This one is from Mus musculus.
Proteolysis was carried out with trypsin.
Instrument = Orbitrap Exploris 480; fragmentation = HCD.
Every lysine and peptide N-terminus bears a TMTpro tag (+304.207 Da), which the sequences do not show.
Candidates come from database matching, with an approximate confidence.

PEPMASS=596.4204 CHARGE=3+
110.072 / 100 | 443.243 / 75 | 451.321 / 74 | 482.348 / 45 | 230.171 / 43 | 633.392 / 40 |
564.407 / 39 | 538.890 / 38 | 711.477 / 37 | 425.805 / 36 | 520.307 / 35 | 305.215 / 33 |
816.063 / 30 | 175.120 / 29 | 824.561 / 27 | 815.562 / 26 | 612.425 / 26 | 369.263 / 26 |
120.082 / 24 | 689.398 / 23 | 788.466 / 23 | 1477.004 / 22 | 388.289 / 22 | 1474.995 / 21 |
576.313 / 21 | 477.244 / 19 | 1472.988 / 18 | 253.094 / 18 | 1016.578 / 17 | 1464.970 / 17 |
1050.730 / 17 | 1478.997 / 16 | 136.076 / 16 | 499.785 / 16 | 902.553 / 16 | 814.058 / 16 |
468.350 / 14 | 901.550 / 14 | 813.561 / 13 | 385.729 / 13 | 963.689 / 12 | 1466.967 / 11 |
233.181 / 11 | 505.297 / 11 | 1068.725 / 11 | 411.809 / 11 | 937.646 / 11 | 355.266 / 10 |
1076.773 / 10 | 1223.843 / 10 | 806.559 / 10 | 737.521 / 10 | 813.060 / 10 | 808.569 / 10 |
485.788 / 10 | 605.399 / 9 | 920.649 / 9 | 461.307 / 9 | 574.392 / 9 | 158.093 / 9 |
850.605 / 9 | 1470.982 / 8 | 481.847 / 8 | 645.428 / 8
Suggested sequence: KLLLFLK
Estimated confidence: very high
Calculated mass: 1786.2266 Da | Intensity explained: 35% | Order not shown by the fragments: none
Assignments: y1+ 451.321, b3++ 482.348, y2+ 564.407, b4++ 538.890, y3+ 711.477, b2++ 425.805, whole tag 305.215, y4+ 824.561, b5++ 612.425, b1++ 369.263, imm F 120.082, y6+ 1050.730, b3+ 963.689, y5+ 937.646, b4+ 1076.773, b5+ 1223.843, b1+ 737.521, b2+ 850.605